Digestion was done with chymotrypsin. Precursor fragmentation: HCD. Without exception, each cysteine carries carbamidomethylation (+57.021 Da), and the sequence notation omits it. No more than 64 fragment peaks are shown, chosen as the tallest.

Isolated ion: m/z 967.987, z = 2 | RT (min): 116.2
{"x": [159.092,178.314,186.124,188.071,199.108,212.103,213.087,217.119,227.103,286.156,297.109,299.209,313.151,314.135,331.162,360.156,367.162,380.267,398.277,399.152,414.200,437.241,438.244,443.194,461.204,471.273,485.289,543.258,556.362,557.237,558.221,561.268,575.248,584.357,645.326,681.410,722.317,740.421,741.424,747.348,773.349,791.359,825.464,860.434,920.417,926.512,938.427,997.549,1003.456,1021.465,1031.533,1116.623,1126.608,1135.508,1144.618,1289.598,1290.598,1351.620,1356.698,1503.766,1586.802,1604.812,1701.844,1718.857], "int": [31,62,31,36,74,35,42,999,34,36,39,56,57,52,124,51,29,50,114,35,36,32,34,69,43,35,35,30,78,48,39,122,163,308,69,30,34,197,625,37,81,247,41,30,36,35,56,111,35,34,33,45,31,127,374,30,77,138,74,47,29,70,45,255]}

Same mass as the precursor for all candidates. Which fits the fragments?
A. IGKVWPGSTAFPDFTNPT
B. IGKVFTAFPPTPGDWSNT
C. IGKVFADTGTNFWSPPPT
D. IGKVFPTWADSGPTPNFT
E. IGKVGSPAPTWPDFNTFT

Choice A, IGKVWPGSTAFPDFTNPT. Per candidate, the matched b and y ions number 17 for A, 4 for B, 4 for C, 3 for D and 2 for E.

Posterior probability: 99%
Identified fragments:
  217.12 y2 +PT
  331.16 y3 +N
  791.36 y7
  938.43 y8 +F
  1351.62 y13
  299.21 b3 +IGK
  398.28 b4 +V
  584.36 b5 +W
  681.41 b6 +P
  825.46 b8 +GS
  926.51 b9 +T
  997.55 b10 +A
  1144.62 b11 +F
  1356.70 b13 +PD
  1503.77 b14 +F
  1604.81 b15 +T
  1718.86 b16 +N
  199.11 y2-18
  313.15 y3-18
  314.14 y3-17
  414.20 y4-18
  561.27 y5-18
  773.35 y7-18
  920.42 y8-18
  380.27 b4-18
  1126.61 b11-18
  1586.80 b15-18
  1701.84 b16-17
  556.36 a5
  1116.62 a11
  186.12 int GK
  212.10 int NP
  213.09 int PD
  286.16 int VW
  360.16 int FPD
  461.20 int PDFT
  471.27 int GKVW
  575.25 int PDFTN
  159.09 imm W